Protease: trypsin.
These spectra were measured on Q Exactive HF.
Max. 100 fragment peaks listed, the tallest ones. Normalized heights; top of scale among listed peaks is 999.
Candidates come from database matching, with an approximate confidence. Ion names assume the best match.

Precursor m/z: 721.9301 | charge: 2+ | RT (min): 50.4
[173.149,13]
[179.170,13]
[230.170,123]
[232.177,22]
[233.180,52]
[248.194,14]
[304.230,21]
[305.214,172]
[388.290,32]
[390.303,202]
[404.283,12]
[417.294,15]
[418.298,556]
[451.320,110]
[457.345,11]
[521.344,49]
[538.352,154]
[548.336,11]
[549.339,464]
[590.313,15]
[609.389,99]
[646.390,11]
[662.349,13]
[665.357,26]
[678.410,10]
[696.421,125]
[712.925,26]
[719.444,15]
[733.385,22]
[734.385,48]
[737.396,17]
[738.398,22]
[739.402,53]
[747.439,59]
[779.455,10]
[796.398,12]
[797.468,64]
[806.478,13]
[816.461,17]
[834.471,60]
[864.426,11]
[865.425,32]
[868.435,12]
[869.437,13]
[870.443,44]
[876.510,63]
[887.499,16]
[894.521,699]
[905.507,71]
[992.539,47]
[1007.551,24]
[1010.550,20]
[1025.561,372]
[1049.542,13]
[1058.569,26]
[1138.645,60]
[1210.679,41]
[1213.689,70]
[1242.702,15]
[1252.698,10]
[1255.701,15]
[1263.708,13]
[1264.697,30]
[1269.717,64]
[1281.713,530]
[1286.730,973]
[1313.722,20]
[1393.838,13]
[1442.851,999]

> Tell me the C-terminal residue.
K, that is, lysine.

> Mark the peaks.
305.214  intact tag
390.303  a1
418.298  b1
451.320  y1
521.344  a2
538.352  y2
549.339  b2
609.389  y3
646.390  b3
678.410  y4-H2O
696.421  y4
712.925  p-H2O(2+)
719.444  a4
747.439  b4
779.455  y5-H2O
797.468  y5
806.478  a5
816.461  b5-H2O
834.471  b5
876.510  y6-H2O
887.499  b6-H2O
894.521  y6
905.507  b6
992.539  b7
1007.551  y7-H2O
1025.561  y7
1442.851  p

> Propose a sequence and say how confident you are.
(tmtpro)-IMPTSASK(tmtpro), high

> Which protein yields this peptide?
Vesicle-associated membrane protein-associated protein B (Vapb, Q9Z269), residues 140 to 147.

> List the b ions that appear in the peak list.
b1, b2, b3, b4, b5, b6 and b7.

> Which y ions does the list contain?
y1, y2, y3, y4, y5, y6 and y7.